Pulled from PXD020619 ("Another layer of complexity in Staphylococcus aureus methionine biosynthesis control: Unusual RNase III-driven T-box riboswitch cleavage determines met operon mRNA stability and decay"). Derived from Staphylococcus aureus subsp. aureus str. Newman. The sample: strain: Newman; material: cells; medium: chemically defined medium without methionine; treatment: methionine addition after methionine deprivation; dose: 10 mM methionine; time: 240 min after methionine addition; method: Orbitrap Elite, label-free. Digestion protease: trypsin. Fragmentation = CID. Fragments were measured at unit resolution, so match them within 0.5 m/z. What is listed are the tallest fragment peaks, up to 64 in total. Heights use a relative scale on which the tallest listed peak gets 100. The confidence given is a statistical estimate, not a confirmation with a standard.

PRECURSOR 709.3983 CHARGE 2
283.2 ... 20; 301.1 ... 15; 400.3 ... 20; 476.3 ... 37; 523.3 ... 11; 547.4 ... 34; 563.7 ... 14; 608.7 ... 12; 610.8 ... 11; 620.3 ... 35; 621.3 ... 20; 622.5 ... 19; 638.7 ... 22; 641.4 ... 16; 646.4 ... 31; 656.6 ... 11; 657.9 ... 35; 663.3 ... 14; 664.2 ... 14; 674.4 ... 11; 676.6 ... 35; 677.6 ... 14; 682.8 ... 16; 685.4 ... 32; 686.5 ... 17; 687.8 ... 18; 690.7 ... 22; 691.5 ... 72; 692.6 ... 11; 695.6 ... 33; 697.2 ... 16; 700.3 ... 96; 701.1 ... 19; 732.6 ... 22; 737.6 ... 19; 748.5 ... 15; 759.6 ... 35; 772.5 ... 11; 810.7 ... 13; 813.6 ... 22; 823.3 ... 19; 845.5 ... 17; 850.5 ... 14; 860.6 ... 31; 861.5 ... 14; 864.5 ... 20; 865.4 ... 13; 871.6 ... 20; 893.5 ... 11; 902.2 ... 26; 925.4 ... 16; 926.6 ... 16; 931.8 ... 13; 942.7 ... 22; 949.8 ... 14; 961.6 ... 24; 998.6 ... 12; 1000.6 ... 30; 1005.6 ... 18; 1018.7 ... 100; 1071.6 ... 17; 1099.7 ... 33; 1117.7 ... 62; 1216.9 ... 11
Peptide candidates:
1. (+57.02)-GSVVGTTLVAETVK (0.70)
Assigned peaks:
ion	m/z
b3-H2O	283.2
b3	301.1
b4	400.3
y4	476.3
y5	547.4
b7-H2O	641.4
y6	646.4
p-H2O++	700.3
y7	759.6
b8	772.5
y8	860.6
y8 13C	861.5
b9	871.6
b10	942.7
y9	961.6
y10	1018.7
b11	1071.6
y11	1117.7
y12	1216.9